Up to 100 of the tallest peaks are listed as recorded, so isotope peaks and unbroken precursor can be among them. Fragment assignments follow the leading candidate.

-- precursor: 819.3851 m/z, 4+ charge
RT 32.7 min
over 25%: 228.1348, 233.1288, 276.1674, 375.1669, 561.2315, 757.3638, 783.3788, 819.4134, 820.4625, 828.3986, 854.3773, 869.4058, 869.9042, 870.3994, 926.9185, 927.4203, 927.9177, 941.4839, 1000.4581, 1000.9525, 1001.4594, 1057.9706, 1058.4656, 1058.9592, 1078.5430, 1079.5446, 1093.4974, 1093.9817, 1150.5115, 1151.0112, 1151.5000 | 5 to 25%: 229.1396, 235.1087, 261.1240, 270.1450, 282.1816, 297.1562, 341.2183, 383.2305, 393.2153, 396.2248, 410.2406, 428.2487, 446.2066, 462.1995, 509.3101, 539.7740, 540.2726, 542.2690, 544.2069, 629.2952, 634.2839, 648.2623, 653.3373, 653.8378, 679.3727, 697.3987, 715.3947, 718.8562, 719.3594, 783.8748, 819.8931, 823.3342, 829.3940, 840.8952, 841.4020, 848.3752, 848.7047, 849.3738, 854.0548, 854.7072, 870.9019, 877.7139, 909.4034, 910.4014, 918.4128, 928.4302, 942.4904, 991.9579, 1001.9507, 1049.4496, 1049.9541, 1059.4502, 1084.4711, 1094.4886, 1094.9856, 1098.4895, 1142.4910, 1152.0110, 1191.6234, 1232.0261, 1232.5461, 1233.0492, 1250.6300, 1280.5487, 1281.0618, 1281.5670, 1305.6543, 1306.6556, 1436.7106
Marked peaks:
y2+	276.1674
y4+	542.2690
y5+	629.2952
y6+	757.3638
y7+	828.3986
y8+	941.4839
y9+	1078.5430
y9++	539.7740
y10+	1191.6234
y11+	1305.6543
y11++	653.3373
y12+	1436.7106
y12++	718.8562
y13++	783.3788
y14++	840.8952
y15++	869.4058
y16++	926.9185
y17++	1000.4581
y18++	1057.9706
y19++	1093.4974
y20++	1150.5115
y21++	1232.0261
y22++	1280.5487
y22+++	854.0548
b2+	228.1348
b3+	341.2183
b4+	428.2487
b7+	715.3947
y16-NH3++	918.4128
y18-NH3++	1049.4496
y19-H2O++	1084.4711
b4-H2O+	410.2406
b5-H2O+	509.3101
b7-H2O+	697.3987
PY-CO internal	233.1288
PY internal	261.1240
PYN internal	375.1669
PYNA internal	446.2066
SPYN internal	462.1995
PYNAD internal	561.2315
b2+ 13C	229.1396
y9++ 13C	540.2726
y11++ 13C	653.8378
y12++ 13C	719.3594
y13++ 13C	783.8748
y14++ 13C	841.4020
y15++ 13C	869.9042
y15++ 13C2	870.3994
y15++ 13C3	870.9019
y16++ 13C	927.4203
y16++ 13C2	927.9177
y8+ 13C	942.4904
y17++ 13C	1000.9525
y17++ 13C2	1001.4594
y18-NH3++ 13C	1049.9541
y18++ 13C	1058.4656
y18++ 13C2	1058.9592
y9+ 13C	1079.5446
y20++ 13C	1151.0112
y11+ 13C	1306.6556
What it could be: {"LNLSVTSPYNADFDGDEMNLHLAQSHETR": 0.99}
Modified residues: none | Matched intensity: 74% | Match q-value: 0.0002 | Precursor neutral mass: 3273.511 Da | Order not fixed by the main ion series: L1-N2, V5-S7, H26-E27, T28-R29

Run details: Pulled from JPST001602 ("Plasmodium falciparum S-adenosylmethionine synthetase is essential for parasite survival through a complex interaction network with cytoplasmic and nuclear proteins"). Conditions of this sample: organism: Plasmodium falciparum; strain: NF54; extract: streptavidin pull-down of biotinylated proteins; method: nanoLC-MS/MS Orbitrap Exploris 480 DDA positive mode. Digestion protease: trypsin. How were the ions fragmented? By HCD.